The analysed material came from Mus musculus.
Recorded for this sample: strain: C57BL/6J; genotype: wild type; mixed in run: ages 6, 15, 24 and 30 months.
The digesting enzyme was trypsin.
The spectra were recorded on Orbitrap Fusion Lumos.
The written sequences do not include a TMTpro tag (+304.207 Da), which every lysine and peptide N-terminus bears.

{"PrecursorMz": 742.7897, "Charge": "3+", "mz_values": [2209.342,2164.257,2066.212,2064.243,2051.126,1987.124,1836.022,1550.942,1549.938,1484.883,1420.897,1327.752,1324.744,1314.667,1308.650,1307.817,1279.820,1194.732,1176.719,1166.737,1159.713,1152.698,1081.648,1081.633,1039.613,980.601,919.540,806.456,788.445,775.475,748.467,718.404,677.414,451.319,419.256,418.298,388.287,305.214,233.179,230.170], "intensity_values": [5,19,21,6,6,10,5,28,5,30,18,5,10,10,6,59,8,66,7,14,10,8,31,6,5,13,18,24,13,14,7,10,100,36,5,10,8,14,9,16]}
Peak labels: 451.319 y1 +K | 677.414 y3 +PE | 806.456 y4 +E | 919.540 y5 +I | 419.256 b1 +N | 980.601 b3 +KE | 1081.648 b4 +T | 1194.732 b5 +L | 1307.817 b6 +I | 1420.897 b7 +I | 1549.938 b8 +E | 775.475 b8^2 | 788.445 y4-H2O | 1176.719 b5-H2O | 1166.737 a5 | 1279.820 a6 | 305.214 intact tag
Rank 1: NKETLIIEPEK
Conf.: almost certain
Chemical formula: C82[13C]21H175N17[15N]6O29
Calculated mass: 2225.3453 Da
Explained intensity: 64%
Backbone bonds with an ion: 8 of 10
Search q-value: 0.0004
Protein match: Protein phosphatase 1 regulatory subunit 12A (Ppp1r12a, Q9DBR7)
Position in protein: 319-329
Species: Mus musculus